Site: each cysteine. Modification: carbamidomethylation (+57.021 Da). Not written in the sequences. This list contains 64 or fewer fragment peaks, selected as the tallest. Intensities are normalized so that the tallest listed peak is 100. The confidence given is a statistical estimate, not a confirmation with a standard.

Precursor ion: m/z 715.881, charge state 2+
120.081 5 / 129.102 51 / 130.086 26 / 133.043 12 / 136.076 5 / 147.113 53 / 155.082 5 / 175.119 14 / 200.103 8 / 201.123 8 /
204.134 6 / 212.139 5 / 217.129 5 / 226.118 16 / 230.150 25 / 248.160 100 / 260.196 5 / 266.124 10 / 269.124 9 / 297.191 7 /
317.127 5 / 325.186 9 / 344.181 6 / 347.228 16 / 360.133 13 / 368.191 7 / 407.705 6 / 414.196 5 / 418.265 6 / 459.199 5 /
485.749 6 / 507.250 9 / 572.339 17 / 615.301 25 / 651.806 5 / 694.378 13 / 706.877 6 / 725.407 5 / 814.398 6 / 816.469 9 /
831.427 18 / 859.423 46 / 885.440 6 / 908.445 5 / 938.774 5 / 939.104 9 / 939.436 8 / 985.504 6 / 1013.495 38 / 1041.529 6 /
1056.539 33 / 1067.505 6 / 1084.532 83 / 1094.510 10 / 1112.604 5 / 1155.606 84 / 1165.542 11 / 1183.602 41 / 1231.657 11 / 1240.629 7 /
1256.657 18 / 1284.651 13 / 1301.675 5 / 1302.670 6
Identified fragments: 147.113 y1 +K, 248.160 y2 +T, 347.228 y3 +V, 418.265 y4 +A, 572.339 y6 +PG, 1231.657 y11, 200.103 b2 +[+43.0058]-GV, 360.133 b3 +C, 459.199 b4 +V, 615.301 b5 +R, 859.423 b7 +PF, 1013.495 b9 +PG, 507.250 b9²⁺, 1084.532 b10 +A, 1183.602 b11 +V, 1284.651 b12 +T, 129.102 y1-H2O, 130.086 y1-NH3, 230.150 y2-H2O, 1067.505 b10-NH3, 831.427 a7, 985.504 a9, 1056.539 a10, 1155.606 a11, 1256.657 a12, 706.877 parent-H2O²⁺, 155.082 internal-PG, 201.123 internal-VT, 226.118 internal-PGA, 325.186 internal-PGAV, 120.081 imm. F, 133.043 imm. C(cam)
Likeliest peptide: [+43.0058]-GVCVRPFPGAVTK, probability 0.99
PTMs: carbamylation on the N-terminus; Monoisotopic mass: 1429.7500 Da; Bonds covered: 9 of 12; Protein: Fibrillin-2 (FBN2, P35556); Protein's organism: Homo sapiens; Observed mass: 1429.747 Da; Order taken from the database: G1-V2, P6-F7, P8-G9

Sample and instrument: Derived from Homo sapiens. Proteins were subjected to digestion with trypsin. MS2 fragmentation method: HCD.